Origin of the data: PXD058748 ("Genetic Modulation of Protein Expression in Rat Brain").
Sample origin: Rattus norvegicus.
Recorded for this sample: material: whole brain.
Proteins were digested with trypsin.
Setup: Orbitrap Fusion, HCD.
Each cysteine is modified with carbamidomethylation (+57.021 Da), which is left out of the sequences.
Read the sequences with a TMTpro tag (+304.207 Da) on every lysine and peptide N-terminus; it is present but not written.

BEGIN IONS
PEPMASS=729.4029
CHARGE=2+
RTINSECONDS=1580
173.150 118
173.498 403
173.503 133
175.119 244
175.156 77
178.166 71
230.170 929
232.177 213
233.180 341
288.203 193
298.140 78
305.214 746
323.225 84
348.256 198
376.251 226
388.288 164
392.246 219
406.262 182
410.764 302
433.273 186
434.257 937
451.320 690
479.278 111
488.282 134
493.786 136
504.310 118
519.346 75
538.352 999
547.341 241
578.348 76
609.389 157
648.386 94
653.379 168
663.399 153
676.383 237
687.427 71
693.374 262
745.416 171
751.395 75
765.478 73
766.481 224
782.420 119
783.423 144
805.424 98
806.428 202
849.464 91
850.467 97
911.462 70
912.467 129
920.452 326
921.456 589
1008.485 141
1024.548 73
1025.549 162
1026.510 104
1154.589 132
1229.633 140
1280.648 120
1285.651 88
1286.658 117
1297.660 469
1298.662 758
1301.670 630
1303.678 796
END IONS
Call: ELEEDSK
Conf.: 99%
Modifications: only the fixed ones | Molecular formula: C50[13C]14H106N10[15N]4O23 | Mass error: +0.4 ppm | Intensity explained: 32% | Cleavages seen: 6 of 6 | Protein match: Golgin B1 (Golgb1, G3V6A8) | Residues: 1026-1032 | Species: Rattus norvegicus | Measured neutral mass: 1456.791 Da
Annotation: whole tag (305.214), a1+ (406.262), b1+ (434.257), y1+ (451.320), a2+ (519.346), y2+ (538.352), b2+ (547.341), a3+ (648.386), y3+ (653.379), b3+ (676.383), y4+ (782.420), b4+ (805.424), y5+ (911.462), b5+ (920.452), y6+ (1024.548)